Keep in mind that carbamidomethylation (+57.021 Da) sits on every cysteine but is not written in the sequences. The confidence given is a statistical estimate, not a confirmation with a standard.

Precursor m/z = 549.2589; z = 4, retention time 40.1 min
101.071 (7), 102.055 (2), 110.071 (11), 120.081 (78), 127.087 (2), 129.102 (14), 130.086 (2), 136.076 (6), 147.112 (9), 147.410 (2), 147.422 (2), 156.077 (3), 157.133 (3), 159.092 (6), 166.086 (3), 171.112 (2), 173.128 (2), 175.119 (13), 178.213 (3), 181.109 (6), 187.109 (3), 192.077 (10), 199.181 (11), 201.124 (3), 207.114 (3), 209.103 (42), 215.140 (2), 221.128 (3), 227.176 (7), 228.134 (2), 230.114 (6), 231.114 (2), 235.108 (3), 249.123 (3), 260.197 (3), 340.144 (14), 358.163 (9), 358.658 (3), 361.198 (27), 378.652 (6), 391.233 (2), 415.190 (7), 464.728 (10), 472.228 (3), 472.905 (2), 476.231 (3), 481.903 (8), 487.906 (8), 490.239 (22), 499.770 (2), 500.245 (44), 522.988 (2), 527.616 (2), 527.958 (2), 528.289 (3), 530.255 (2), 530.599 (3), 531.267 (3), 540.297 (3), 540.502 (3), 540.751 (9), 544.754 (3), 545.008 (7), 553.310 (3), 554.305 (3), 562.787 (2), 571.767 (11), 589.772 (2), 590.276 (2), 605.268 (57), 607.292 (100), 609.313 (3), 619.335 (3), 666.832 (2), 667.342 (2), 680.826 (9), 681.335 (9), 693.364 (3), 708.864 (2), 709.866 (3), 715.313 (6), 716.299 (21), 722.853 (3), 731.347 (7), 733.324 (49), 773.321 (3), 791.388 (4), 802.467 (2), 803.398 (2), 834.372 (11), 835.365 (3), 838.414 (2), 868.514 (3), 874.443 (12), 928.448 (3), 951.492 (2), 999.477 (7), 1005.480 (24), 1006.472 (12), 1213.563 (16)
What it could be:
- AHMAFRDVAVDFTQDEWR [firm, 99%]
Modifications: none
Precursor mass error: +0.1 ppm
Explained intensity: 70%
Cleavages seen: 12 of 17
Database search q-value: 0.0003
Precursor neutral mass: 2193.006 Da
Order not fixed by the main ion series: A1-H2, A4-D7, V10-D11
Ion assignments: 607.29 -> b11^2, 120.08 -> Imm-F, 605.27 -> y4, 733.32 -> y5, 500.25 -> b9^2, 209.10 -> b2, 361.20 -> y2, 490.24 -> y3, 716.30 -> y5-NH3, 1213.56 -> b11, 340.14 -> b3, 175.12 -> y1, 834.37 -> y6, 110.07 -> Imm-H, 464.73 -> b8^2, 681.34 -> b12^2 M+1, 680.83 -> b12^2, 358.16 -> y5-H2O^2, 487.91 -> b13^3, 731.35 -> b13^2, 545.01 -> precursor-NH3^4, 415.19 -> b7^2, 101.07 -> Imm-Q, 999.48 -> b9, 715.31 -> y5-H2O, 159.09 -> Imm-W, 230.11 -> int. TQ, 544.75 -> precursor-H2O^4, 358.66 -> y5-NH3^2, 835.37 -> y6 M+1, 928.45 -> b8, 249.12 -> int. FT, 221.13 -> int. FT-CO, 472.23 -> y3-H2O, 231.11 -> int. FT-H2O, 171.11 -> int. VA, 102.06 -> Imm-E

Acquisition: Recorded for this sample: run type: standard; material: synthetic tryptic peptide pool. Acquired on Orbitrap Fusion ETD with HCD. No biological sample was used; the peptides were synthesised.